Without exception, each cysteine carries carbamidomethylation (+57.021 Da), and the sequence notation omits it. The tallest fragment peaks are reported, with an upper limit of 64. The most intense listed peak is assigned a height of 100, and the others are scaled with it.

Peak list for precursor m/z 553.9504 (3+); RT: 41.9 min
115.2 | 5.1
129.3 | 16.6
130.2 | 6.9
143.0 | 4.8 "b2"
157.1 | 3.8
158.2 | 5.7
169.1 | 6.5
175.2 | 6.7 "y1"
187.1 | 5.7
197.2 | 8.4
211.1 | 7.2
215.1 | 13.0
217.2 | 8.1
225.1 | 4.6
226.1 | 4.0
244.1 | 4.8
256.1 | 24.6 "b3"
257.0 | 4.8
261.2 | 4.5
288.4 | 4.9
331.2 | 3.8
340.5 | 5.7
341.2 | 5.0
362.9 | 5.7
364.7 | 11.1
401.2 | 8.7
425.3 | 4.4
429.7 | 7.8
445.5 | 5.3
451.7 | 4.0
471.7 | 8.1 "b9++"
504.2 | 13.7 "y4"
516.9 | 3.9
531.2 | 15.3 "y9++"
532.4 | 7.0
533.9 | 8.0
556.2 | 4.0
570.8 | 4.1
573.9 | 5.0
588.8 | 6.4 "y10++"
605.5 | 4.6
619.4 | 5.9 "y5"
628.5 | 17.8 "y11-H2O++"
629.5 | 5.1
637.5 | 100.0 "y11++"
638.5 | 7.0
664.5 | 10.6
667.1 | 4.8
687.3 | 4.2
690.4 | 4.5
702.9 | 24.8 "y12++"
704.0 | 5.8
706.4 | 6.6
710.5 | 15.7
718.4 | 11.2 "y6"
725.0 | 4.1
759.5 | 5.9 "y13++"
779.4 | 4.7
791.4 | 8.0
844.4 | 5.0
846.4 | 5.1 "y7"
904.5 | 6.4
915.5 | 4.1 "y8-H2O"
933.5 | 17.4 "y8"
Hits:
1. AALMPDKSQVDESIR (very high)
Mods: none
Precursor mass error: -0.2 ppm
Matched intensity: 47%
Backbone bonds with an ion: 11 of 14
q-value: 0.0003

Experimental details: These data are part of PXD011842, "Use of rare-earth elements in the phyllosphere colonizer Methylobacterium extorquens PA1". Sample organism: Methylorubrum extorquens PA1. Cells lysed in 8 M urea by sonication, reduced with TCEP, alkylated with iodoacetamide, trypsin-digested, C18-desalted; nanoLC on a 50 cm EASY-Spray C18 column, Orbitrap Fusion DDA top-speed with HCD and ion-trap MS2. The protein sample was treated with trypsin for digestion. Mass spectrometer: Orbitrap Fusion. Fragmentation method: HCD. Expect fragment mass errors of up to 0.5 m/z.